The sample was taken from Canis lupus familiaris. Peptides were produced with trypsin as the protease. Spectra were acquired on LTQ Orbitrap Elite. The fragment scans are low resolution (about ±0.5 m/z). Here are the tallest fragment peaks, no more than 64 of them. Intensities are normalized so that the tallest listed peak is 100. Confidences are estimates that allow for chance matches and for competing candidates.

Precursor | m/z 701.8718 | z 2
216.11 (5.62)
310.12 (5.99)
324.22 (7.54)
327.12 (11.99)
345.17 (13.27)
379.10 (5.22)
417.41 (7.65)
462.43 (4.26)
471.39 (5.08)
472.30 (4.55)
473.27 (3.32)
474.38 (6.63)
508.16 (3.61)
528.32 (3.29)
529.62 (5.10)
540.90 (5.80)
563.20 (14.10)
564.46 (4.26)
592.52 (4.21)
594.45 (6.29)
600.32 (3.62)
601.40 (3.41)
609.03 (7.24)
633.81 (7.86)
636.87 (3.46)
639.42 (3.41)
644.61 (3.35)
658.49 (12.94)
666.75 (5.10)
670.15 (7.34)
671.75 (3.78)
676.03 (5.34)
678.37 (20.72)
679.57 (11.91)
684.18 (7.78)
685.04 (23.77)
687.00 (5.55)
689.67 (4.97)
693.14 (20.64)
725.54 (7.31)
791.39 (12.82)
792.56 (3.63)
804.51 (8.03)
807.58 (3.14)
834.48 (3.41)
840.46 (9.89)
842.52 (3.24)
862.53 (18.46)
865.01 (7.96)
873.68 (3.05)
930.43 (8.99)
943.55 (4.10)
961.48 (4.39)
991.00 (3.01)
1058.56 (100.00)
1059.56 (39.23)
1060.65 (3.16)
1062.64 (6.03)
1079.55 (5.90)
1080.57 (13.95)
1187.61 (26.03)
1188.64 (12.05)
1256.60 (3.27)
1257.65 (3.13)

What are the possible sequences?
{"SKEPVALDTWTR": "secure, 99%"}

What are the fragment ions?
m/z 563.20: y4
m/z 678.37: y5
m/z 791.39: y6
m/z 862.53: y7
m/z 961.48: y8
m/z 1058.56: y9
m/z 1187.61: y10
m/z 658.49: y11²⁺
m/z 216.11: b2
m/z 345.17: b3
m/z 725.54: b7
m/z 840.46: b8
m/z 943.55: y8-H2O
m/z 327.12: b3-H2O
m/z 693.14: parent-H2O²⁺
m/z 679.57: y5 13C
m/z 792.56: y6 13C
m/z 1059.56: y9 13C
m/z 1188.64: y10 13C

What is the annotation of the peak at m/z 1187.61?
That's y10 at m/z 1187.61, in other words the last 10 residues (EPVALDTWTR), charge 1+.

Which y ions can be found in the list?
y4, y5, y6, y7, y8, y9, y10 and y11.